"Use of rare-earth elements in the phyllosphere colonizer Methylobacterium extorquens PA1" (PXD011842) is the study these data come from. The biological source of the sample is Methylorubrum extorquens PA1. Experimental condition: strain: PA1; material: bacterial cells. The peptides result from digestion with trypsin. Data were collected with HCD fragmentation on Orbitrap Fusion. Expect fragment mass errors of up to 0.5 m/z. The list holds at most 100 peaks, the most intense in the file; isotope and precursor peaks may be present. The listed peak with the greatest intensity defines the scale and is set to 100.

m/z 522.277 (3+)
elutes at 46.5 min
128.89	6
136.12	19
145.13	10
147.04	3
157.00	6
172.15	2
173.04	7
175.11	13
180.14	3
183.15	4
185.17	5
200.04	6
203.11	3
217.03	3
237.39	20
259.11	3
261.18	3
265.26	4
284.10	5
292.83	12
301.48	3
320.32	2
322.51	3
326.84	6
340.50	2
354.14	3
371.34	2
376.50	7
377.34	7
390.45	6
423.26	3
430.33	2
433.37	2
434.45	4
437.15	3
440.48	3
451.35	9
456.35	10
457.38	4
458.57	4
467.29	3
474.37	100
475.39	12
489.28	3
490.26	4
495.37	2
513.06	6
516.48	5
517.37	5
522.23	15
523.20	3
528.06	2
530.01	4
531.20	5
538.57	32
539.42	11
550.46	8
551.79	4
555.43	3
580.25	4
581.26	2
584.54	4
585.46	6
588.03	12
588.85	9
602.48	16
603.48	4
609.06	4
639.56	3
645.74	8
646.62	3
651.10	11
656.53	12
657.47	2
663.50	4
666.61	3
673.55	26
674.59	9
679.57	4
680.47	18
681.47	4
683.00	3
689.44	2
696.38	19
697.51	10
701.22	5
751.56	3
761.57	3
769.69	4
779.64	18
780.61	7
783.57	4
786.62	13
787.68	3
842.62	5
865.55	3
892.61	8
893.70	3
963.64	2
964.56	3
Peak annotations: 474.37 (y(4)), 602.48 (y(5)), 673.55 (y(6)), 786.62 (y(7)), 517.37 (b(4)), 680.47 (b(5)), 779.64 (b(6)), 892.61 (b(7)), 963.64 (b(8)), 645.74 (b(11)^2+), 456.35 (y(4)-H2O), 136.12 (imm Y), 475.39 (y(4) 13C), 603.48 (y(5) 13C), 674.59 (y(6) 13C), 681.47 (b(5) 13C), 780.61 (b(6) 13C), 787.68 (y(7) 13C), 893.70 (b(7) 13C)
Proposed sequence: DKLC[+57.0215]YVIAQPTTR, high, 99%
Modifications: carbamidomethylation on C4; Chemical formula: C68H113N19O21S; Monoisotopic mass: 1563.8079 Da; Matched intensity: 39%; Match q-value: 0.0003; Observed mass: 1563.809 Da